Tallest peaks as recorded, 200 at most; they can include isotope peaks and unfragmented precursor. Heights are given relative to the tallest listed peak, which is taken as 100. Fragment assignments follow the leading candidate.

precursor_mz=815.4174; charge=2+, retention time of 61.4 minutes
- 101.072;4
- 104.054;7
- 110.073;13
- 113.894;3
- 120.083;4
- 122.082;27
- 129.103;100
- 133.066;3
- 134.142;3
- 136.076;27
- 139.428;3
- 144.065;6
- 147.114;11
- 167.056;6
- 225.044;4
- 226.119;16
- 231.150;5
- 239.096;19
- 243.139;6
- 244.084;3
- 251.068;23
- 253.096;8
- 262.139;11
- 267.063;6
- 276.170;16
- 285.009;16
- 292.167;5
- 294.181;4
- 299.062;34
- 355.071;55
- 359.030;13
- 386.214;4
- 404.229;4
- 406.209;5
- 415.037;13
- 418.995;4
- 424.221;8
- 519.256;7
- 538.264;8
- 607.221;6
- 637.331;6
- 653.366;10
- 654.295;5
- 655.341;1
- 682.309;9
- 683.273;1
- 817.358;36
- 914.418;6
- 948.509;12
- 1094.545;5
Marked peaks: y3 = 424.221; y4 = 538.264; y5 = 637.331; y8 = 948.509; b2 = 276.170; b3 = 404.229; b4 = 519.256; b5 = 682.309; y3-H2O = 406.209; y9-NH3 = 1094.545; b3-H2O = 386.214; Imm-Q = 101.072; Imm-F = 120.083; Imm-Y = 136.076
Interpretation: FKQDYPTIVNKYN
Confidence: 99%
Formula: C76H112N18O22
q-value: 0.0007
Protein: SKP1 component POZ domain-containing protein (GSPATT00033040001, A0BXC0)
Residues: 157-169
Species: Paramecium tetraurelia
Precursor neutral mass: 1628.820 Da

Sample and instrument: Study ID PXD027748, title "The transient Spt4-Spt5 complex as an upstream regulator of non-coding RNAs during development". Material from Paramecium tetraurelia was analysed. Experimental condition: material: whole-cell extract; time: beginning of sexual cycle (meiosis); medium: WGP medium, then starved; extract: anti-FLAG immunoprecipitate. Digestion enzyme: trypsin. Acquisition instrument: Q Exactive.